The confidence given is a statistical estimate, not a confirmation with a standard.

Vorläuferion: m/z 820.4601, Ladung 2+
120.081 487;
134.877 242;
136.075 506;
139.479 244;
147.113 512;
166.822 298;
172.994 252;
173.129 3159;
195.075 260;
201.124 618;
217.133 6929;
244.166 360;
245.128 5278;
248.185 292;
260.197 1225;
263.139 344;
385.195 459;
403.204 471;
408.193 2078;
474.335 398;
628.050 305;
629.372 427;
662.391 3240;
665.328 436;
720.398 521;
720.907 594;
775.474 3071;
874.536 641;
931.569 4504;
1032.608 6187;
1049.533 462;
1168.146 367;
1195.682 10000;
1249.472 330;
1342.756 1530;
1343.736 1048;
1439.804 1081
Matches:
1. SIPFYTGVLGMTLLK	almost certain, 99%
Chemical formula: C78H126N16O20S
Theoretical neutral mass: 1638.9055 Da
Intensity explained: 89%
Taxon: Trichoplusia ni
Measured neutral mass: 1638.906 Da
Fragment ions:
1195.682,y11
217.133,int. PF-CO
1032.608,y10
245.128,int. PF
931.569,y9
662.391,y6
173.129,a2
775.474,y7
408.193,int. PFY
1342.756,y12
260.197,y2
1439.804,y13
874.536,y8
201.124,b2
720.398,y13(2+)
147.113,y1
136.075,imm Y
120.081,imm F
403.204,int. LGMT
665.328,int. PFYTGV
474.335,y4

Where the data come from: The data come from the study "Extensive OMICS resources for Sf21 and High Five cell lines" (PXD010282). Species listed for the study: Spodoptera frugiperda and Trichoplusia ni. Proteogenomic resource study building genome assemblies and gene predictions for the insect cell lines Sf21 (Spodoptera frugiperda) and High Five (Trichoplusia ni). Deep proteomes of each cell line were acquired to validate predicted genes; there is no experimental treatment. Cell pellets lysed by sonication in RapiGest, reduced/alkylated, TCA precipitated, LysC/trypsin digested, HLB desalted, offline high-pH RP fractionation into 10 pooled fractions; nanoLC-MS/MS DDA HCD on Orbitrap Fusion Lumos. Conditions of this sample: strain: High Five; material: cells; extract: tryptic peptides, high pH reversed-phase prefractionated; method: MaxQuant Andromeda peak list, HCD FTMS. The proteins had been digested by trypsin. Peaks come from MaxQuant's processed lists, in which most multiply charged fragments are given as 1+.